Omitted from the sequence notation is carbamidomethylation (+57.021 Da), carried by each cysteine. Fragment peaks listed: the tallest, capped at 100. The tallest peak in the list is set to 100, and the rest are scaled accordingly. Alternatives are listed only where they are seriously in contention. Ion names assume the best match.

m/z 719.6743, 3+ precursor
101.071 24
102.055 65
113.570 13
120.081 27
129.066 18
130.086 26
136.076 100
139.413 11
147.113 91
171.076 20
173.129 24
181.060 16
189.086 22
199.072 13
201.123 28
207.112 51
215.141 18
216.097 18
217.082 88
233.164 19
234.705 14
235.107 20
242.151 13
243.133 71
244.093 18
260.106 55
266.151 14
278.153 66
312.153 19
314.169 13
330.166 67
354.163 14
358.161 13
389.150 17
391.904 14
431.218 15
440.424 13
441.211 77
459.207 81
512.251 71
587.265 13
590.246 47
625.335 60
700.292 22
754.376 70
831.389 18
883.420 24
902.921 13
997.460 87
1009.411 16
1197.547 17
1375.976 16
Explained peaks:
* 147.113 = y1 +K
* 278.153 = y2 +M
* 441.211 = y3 +Y
* 512.251 = y4 +A
* 625.335 = y5 +L
* 754.376 = y6 +E
* 883.420 = y7 +E
* 997.460 = y8 +N
* 217.082 = b2 +TD
* 330.166 = b3 +L
* 459.207 = b4 +E
* 590.246 = b5 +M
* 831.389 = b7 +QI
* 130.086 = y1-NH3
* 199.072 = b2-H2O
* 312.153 = b3-H2O
* 700.292 = b6-H2O
* 189.086 = a2
* 173.129 = internal SL-CO
* 201.123 = internal SL
* 207.112 = internal AY-CO
* 215.141 = internal LE-CO
* 216.097 = internal NE-CO
* 235.107 = internal AY
* 242.151 = internal QI
* 243.133 = internal LE
* 244.093 = internal NE
* 260.106 = internal MQ
* 314.169 = internal ELA
* 358.161 = internal DLE
* 389.150 = internal EMQ
* 101.071 = imm(Q)
* 102.055 = imm(E)
* 136.076 = imm(Y)
Best candidate: TDLEMQIESLNEELAYMK - 99%
Modified residues: none; Explained intensity: 84%; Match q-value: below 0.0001; Order not shown by the fragments: T1-D2, Q6-I7, E8-L10

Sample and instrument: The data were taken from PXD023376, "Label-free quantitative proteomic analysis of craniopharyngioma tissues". Sample species: Homo sapiens. Conditions of this sample: material: tumor tissue; clinical group: papillary craniopharyngioma. Proteolysis: trypsin. MS/MS on Q Exactive Plus, fragmentation by HCD.